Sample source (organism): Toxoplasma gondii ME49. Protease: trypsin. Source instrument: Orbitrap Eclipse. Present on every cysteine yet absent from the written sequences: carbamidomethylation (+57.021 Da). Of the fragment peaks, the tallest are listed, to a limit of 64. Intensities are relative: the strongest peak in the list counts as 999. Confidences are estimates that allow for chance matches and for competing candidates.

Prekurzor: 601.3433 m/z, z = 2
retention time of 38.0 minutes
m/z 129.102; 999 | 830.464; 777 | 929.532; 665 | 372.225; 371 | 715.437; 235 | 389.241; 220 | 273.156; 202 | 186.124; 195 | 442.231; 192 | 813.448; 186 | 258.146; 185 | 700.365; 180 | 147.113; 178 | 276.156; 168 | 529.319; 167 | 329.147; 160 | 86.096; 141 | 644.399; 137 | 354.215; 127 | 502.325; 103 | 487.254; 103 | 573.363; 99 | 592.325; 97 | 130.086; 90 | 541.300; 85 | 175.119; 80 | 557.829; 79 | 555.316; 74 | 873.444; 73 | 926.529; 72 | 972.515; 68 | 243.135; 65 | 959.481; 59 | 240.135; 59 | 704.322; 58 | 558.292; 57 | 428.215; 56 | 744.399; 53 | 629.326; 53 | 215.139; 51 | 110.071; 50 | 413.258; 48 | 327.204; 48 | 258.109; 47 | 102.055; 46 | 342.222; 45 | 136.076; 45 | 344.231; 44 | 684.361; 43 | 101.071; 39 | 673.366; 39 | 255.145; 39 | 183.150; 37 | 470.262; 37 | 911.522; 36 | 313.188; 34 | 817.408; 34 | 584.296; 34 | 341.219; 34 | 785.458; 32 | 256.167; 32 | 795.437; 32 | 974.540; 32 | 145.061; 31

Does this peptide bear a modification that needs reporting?
No modification to report.

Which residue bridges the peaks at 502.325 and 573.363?
They sit 71.038 apart, and that matches alanine (A) (residue mass 71.037).

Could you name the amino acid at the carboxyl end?
K, lysine.

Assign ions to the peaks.
147.113 = y1, 276.156 = y2, 389.241 = y3, 502.325 = y4, 573.363 = y5, 644.399 = y6, 715.437 = y7, 830.464 = y8, 929.532 = y9, 529.319 = y10²⁺, 557.829 = y11²⁺, 145.061 = b2, 273.156 = b3, 372.225 = b4, 487.254 = b5, 558.292 = b6, 629.326 = b7, 700.365 = b8, 813.448 = b9, 926.529 = b10, 129.102 = y1-H2O, 130.086 = y1-NH3, 258.146 = y2-H2O, 911.522 = y9-H2O, 255.145 = b3-H2O, 354.215 = b4-H2O, 795.437 = b9-H2O, 344.231 = a4, 785.458 = a9, 186.124 = internal GK, 215.139 = internal LE-CO, 243.135 = internal LE, 256.167 = internal AAL, 258.109 = internal DAA, 327.204 = internal AAAL, 329.147 = internal DAAA, 86.096 = Imm-L/I, 102.055 = Imm-E

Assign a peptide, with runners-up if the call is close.
1) SGKVDAAALLEK [confident, 99%]

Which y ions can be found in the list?
y1, y2, y3, y4, y5, y6, y7, y8, y9, y10 and y11.

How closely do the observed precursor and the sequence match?
With a calculated m/z of 601.3430, the error comes to +0.5 ppm.